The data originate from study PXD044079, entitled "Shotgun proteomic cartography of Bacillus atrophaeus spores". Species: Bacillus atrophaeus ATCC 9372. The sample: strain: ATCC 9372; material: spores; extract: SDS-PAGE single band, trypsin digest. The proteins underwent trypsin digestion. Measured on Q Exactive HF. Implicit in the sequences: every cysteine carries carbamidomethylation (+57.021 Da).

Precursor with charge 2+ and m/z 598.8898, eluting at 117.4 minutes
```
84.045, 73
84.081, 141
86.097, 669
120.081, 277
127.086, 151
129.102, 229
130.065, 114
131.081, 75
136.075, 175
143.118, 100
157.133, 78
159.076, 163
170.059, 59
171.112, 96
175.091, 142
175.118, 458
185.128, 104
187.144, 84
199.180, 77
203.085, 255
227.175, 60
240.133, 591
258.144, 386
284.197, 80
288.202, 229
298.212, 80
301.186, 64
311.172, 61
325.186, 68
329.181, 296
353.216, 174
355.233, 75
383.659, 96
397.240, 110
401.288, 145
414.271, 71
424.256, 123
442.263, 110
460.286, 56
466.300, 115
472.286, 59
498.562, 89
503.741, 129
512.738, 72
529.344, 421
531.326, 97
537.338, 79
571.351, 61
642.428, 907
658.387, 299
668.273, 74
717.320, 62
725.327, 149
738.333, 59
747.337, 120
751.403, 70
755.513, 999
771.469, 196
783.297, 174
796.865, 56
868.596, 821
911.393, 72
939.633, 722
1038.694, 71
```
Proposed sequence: ASVALLLQLIR, near certain, 99%
Modifications: none
Formula: C55H101N15O14
Theoretical neutral mass: 1195.7652 Da
Precursor mass error: -0.2 ppm
Share of listed intensity explained: 67%
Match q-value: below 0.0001
Neutral mass: 1195.765 Da
Assignments:
- Imm-Q-NH3, 84.045
- Imm-L/I, 86.097
- a2, 131.081
- int VA-CO, 143.118
- int AL-CO, 157.133
- b2, 159.076
- int VA, 171.112
- y1, 175.118
- int AL, 185.128
- int LL-CO, 199.180
- int LL, 227.175
- b3-H2O, 240.133
- b3, 258.144
- int VAL, 284.197
- y2, 288.202
- int ALL, 298.212
- a4, 301.186
- b4-H2O, 311.172
- b4, 329.181
- int LLQ, 355.233
- y3, 401.288
- a5, 414.271
- b5-H2O, 424.256
- b5, 442.263
- y4, 529.344
- b6-H2O, 537.338
- y5, 642.428
- y6, 755.513
- y7, 868.596
- y8, 939.633
- y9, 1038.694